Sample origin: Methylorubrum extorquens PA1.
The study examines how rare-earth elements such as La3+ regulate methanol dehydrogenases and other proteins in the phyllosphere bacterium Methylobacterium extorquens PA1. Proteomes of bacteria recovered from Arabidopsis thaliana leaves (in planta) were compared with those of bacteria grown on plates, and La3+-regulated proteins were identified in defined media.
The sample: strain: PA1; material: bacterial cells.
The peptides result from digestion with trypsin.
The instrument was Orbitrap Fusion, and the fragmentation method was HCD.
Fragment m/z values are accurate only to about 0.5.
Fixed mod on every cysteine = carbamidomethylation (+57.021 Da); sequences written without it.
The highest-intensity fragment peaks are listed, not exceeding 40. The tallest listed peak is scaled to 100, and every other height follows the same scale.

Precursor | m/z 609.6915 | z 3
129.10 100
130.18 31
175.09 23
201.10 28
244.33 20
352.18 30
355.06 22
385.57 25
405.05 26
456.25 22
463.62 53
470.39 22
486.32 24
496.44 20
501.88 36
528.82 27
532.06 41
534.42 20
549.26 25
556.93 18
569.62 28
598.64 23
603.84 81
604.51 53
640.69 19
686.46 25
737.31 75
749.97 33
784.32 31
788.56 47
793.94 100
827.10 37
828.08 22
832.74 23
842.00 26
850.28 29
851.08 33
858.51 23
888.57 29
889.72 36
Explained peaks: 129.10 (y1-H2O), 456.25 (b4), 470.39 (b8^2+), 603.84 (parent-H2O^3+), 686.46 (y12^2+), 737.31 (y13^2+), 784.32 (b14^2+), 793.94 (y14^2+), 850.28 (y15^2+), 888.57 (y8)
Sequence: KILTLEQIEANKEGIK
Reliability: 0.99
Mods: none
Chemical formula: C81H143N21O26
Share of listed intensity explained: 37%
Bonds covered: 6 of 15
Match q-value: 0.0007
Protein match: Tyrosine--tRNA ligase (tyrS, A0AAX3W9T0)
Precursor neutral mass: 1826.053 Da
Order not fixed by the main ion series: L5-I8, E9-G14, I15-K16